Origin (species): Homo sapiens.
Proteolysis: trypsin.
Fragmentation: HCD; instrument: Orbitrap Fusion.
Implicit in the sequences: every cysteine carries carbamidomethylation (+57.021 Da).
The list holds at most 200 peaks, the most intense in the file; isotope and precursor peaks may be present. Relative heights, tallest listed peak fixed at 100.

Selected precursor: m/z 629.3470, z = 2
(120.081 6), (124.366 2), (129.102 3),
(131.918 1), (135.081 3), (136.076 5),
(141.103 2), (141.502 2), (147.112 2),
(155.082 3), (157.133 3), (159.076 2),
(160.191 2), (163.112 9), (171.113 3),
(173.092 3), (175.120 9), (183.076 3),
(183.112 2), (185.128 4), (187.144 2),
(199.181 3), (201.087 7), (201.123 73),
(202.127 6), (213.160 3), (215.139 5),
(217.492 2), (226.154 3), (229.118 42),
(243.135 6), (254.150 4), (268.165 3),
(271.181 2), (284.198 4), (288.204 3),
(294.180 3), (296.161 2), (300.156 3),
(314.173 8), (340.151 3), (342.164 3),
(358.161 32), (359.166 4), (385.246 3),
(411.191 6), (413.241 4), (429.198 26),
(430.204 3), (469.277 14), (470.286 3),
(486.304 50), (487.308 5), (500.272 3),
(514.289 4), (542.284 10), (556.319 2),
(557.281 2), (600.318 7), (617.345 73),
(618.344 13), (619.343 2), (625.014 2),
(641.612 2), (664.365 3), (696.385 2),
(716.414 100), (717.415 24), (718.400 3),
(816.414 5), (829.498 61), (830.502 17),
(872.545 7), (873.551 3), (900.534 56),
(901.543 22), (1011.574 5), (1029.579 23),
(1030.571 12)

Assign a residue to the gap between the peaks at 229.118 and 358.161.
The difference is 129.043, which corresponds to glutamate (E), residue mass 129.043.

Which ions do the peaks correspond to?
175.120 y1 +R | 288.204 y2 +L | 486.304 y4 +PT | 617.345 y5 +M | 716.414 y6 +V | 829.498 y7 +L | 900.534 y8 +A | 1029.579 y9 +E | 229.118 b2 +DL | 358.161 b3 +E | 429.198 b4 +A | 542.284 b5 +L | 469.277 y4-17 | 600.318 y5-17 | 1011.574 y9-18 | 340.151 b3-18 | 411.191 b4-18 | 201.123 a2 | 514.289 a5 | 157.133 int(AL-28) | 173.092 int(EA-28) | 183.076 int(EA-18) | 185.128 int(AL) | 187.144 int(TL-28) | 201.087 int(EA) | 213.160 int(LV) | 215.139 int(TL) | 243.135 int(LE) | 284.198 int(ALV) | 296.161 int(LEA-18) | 314.173 int(LEA) | 413.241 int(EALV) | 202.127 a2 13C | 359.166 b3 13C | 430.204 b4 13C | 487.308 y4 13C | 618.344 y5 13C | 619.343 y5 13C2 | 717.415 y6 13C | 830.502 y7 13C | 901.543 y8 13C

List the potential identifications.
DLEALVMPTLR, secure

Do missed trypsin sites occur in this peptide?
Missed cleavages: none.

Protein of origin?
Serine/threonine-protein phosphatase 2A 65 kDa regulatory subunit A alpha isoform (PPP2R1A, P30153), residues 239 to 249.

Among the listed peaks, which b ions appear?
b2, b3, b4 and b5.